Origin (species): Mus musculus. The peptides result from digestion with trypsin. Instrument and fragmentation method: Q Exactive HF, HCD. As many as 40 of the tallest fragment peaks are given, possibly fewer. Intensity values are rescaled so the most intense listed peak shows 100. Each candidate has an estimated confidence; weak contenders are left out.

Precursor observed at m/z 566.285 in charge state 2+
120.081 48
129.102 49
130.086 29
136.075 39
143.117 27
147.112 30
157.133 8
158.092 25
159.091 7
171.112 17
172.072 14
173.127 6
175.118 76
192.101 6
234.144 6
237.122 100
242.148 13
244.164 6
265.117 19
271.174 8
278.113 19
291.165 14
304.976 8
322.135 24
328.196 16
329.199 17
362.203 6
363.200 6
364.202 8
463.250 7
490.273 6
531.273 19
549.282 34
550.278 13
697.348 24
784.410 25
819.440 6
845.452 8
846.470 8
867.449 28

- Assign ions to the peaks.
  120.081 → immonium F
129.102 → y1-H2O
130.086 → y1-NH3
136.075 → immonium Y
143.117 → internal GI-CO
147.112 → y1
171.112 → internal GI
237.122 → a2
265.117 → b2
291.165 → y3
322.135 → b3
362.203 → y4
463.250 → y5
550.278 → y6
697.348 → y7
867.449 → y9

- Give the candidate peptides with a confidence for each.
  TYGIFSTASGK
Est. probability: 0.99

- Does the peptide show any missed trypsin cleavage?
  No site was missed.

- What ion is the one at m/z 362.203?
  It is y4 at m/z 362.203: the last 4 residues (ASGK), charge 1+.

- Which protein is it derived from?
  Breast cancer type 2 susceptibility protein homolog (Brca2, P97929), residues 1927 to 1937.